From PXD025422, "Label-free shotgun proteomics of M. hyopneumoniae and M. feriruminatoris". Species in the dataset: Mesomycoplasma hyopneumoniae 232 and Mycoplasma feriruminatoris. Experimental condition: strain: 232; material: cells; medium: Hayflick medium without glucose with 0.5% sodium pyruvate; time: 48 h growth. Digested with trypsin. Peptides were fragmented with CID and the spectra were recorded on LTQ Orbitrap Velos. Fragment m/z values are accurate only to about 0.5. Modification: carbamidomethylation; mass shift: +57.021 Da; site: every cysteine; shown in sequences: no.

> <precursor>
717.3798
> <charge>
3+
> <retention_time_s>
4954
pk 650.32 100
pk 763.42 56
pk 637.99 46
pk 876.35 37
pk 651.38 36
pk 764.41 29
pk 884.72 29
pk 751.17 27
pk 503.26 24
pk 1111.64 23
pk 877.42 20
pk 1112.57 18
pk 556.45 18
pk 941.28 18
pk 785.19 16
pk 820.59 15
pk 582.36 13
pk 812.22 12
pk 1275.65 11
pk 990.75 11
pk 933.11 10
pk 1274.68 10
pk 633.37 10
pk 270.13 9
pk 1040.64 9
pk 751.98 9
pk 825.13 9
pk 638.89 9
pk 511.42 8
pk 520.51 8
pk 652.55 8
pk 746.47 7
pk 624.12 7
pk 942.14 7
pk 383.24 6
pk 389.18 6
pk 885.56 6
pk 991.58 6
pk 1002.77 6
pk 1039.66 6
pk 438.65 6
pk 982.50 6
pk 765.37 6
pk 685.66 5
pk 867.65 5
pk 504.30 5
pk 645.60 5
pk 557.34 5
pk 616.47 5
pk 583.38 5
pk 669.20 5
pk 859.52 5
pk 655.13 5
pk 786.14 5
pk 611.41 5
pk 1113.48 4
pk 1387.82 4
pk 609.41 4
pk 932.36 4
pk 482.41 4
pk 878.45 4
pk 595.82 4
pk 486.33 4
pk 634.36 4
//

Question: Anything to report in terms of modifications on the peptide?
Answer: Modifications to report: none.

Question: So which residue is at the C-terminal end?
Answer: Lysine [K].

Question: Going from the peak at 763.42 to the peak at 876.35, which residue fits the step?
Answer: The spacing of 112.93 matches leucine or isoleucine (L/I), whose residue mass is 113.08.

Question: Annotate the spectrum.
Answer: 270.13 is b3, 383.24 is b4, 389.18 is y3, 486.33 is y4-NH3, 503.26 is y4, 504.30 is y4 M+1, 511.42 is b5, 520.51 is y8^2 or b10^2, 556.45 is b11^2, 582.36 is b6, 583.38 is b6 M+1, 633.37 is y5-NH3, 634.36 is y5-NH3 M+1, 637.99 is b12^2, 650.32 is y5, 651.38 is y5 M+1, 746.47 is y6-NH3, 751.17 is b14^2, 763.42 is y6, 764.41 is y6 M+1, 785.19 is y13^2, 820.59 is y14^2, 859.52 is y7-NH3, 876.35 is y7, 877.42 is y7 M+1, 884.72 is y15^2, 941.28 is y16^2, 990.75 is y17^2, 1039.66 is y8, 1111.64 is b11, 1112.57 is b11 M+1, 1274.68 is b12, 1387.82 is b13

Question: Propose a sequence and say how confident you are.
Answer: AVVIQASQDQAYLLFNNQK - secure, 99%

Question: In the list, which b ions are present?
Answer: b3, b4, b5, b6, b11, b12, b13 and b14.